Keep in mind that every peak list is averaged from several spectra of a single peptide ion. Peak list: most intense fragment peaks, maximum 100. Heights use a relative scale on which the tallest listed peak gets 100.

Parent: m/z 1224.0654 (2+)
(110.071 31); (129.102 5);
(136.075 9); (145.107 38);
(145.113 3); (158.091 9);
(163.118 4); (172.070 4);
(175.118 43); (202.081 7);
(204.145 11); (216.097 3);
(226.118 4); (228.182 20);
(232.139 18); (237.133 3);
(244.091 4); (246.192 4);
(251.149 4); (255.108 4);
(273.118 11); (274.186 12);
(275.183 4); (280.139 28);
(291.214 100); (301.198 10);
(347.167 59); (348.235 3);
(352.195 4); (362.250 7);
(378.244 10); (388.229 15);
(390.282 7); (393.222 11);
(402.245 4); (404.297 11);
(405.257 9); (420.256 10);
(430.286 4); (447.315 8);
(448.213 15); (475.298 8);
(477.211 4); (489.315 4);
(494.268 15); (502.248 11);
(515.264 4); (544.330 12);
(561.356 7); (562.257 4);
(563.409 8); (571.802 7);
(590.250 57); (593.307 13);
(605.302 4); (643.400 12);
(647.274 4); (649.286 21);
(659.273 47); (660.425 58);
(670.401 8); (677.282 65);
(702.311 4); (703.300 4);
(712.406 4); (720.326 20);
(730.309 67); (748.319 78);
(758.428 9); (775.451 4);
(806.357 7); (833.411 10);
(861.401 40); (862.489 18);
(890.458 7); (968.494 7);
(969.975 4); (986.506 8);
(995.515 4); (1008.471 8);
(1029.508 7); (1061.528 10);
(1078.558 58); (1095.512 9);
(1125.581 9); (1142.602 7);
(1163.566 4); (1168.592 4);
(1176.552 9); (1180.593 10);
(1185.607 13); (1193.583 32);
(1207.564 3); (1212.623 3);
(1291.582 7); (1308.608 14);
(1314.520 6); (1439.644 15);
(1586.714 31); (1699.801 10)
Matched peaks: {"intact tag": 145.107, "int NS": 202.081, "a1": 204.145, "int EN-CO": 216.097, "b1": 232.139, "int EN": 244.091, "int NSA-H2O": 255.108, "int NSA": 273.118, "y1-NH3": 274.186, "y1": 291.214, "b2": 347.167, "y2-NH3": 430.286, "y2": 447.315, "a3": 448.213, "y3-NH3": 544.330, "y3": 561.356, "a4": 562.257, "b4": 590.250, "y4-NH3": 643.400, "a5": 649.286, "b5-H2O": 659.273, "y4": 660.425, "b5": 677.282, "y11++": 720.326, "b6-H2O": 730.309, "b6": 748.319, "y5-NH3": 758.428, "y5": 775.451, "a7": 833.411, "b7": 861.401, "y6": 862.489, "b8": 1008.471, "y8-NH3": 1061.528, "y8": 1078.558, "y9-NH3": 1176.552, "y9": 1193.583, "y10-NH3": 1291.582, "y10": 1308.608, "y11": 1439.644, "y12": 1586.714, "y13": 1699.801}
Best candidate: (+144.10)-SDENSAIFMDDSESDVNRK(+144.10) - 0.99
Matched intensity: 67% | Order not shown by the fragments: E3-N4, S12-E13

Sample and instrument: Biological source: Plasmodium falciparum. Spectra were acquired by HCD fragmentation.